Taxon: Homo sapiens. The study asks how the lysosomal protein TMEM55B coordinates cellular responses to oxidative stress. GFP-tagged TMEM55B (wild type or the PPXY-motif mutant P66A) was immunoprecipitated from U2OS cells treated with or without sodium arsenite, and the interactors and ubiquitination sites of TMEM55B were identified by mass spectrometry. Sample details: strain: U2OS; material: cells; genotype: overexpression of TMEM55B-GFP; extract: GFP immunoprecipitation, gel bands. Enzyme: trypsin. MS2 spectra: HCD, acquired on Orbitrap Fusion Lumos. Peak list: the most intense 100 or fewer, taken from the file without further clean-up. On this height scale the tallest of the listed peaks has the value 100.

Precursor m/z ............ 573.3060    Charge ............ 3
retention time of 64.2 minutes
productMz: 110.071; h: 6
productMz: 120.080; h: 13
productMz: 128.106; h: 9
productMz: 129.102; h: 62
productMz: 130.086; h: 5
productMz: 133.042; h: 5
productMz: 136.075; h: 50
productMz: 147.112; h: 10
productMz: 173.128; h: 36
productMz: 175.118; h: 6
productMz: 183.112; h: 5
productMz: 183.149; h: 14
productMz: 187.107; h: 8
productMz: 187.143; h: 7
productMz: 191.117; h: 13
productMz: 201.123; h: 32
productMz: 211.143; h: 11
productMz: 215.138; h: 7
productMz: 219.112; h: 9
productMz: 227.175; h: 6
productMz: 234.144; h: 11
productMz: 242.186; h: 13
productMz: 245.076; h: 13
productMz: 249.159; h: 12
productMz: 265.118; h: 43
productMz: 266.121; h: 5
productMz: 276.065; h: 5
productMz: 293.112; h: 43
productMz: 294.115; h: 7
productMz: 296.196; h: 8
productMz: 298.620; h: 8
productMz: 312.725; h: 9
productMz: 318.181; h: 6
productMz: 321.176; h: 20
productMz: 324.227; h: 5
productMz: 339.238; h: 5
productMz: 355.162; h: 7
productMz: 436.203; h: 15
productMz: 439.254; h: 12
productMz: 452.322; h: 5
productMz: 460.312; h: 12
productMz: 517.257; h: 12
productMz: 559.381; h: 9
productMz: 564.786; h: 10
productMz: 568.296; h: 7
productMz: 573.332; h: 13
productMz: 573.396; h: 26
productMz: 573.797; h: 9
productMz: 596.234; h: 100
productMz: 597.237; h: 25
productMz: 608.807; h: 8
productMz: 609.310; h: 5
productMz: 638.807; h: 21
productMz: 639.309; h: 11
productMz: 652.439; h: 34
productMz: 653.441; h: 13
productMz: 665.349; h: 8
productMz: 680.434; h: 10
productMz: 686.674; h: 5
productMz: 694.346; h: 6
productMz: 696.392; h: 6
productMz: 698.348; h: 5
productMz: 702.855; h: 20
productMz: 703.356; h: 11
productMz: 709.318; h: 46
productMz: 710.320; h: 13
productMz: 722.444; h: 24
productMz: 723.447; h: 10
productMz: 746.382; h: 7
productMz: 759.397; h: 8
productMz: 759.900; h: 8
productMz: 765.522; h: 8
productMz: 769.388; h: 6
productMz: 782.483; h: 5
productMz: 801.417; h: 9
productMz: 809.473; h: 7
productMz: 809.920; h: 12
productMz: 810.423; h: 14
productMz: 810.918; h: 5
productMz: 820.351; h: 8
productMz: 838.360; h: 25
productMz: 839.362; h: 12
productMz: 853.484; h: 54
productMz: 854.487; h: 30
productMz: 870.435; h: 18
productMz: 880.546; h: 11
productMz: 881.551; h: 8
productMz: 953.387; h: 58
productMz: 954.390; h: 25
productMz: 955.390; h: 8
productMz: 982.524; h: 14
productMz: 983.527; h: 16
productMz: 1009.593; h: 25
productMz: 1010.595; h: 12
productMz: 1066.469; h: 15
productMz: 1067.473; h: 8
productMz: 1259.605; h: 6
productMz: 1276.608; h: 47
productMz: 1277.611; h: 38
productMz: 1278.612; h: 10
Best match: VTLKPILDEIC[+57.0215]DSSK, 99%
PTMs: carbamidomethylation on C11 | Chemical formula: C74H128N18O26S | Monoisotopic mass: 1716.8968 Da | Backbone bonds with an ion: 13 of 14 | Protein match: Ras GTPase-activating protein 2 (RASA2, Q15283) | Residues: 420-434 | Species: Homo sapiens | Precursor neutral mass: 1716.896 Da
Peak identities: 129.10 y1-H2O, 130.09 y1-NH3, 133.04 Imm-C(cam), 147.11 y1, 173.13 a2, 183.11 b2-H2O, 183.15 internal-PI-CO, 187.14 internal-TL-CO, 201.12 b2, 211.14 internal-PI, 215.14 internal-TL, 227.18 internal-IL, 234.14 y2, 242.19 internal-LK, 245.08 internal-DE, 276.07 internal-C[+57.0215]D, 296.20 b3-H2O, 298.62 y5++, 321.18 y3, 324.23 internal-PIL, 339.24 internal-LKP, 355.16 y6++, 436.20 y4, 439.25 internal-PILD, 452.32 internal-LKPI, 568.30 internal-PILDE, 596.23 y5, 597.24 y5 iso1, 638.81 y11++, 639.31 y11++ iso1, 652.44 b6, 653.44 b6 iso1, 694.35 y12-NH3++, 702.86 y12++, 703.36 y12++ iso1, 709.32 y6, 710.32 y6 iso1, 759.40 y13++, 759.90 y13++ iso1, 765.52 b7, 809.92 y14++, 810.42 y14++ iso1, 810.92 y14++ iso2, 820.35 y7-H2O, 838.36 y7, 839.36 y7 iso1, 880.55 b8, 881.55 b8 iso1, 953.39 y8, 954.39 y8 iso1, 955.39 y8 iso2, 1009.59 b9, 1010.60 b9 iso1, 1066.47 y9, 1067.47 y9 iso1, 1276.61 y11, 1277.61 y11 iso1, 1278.61 y11 iso2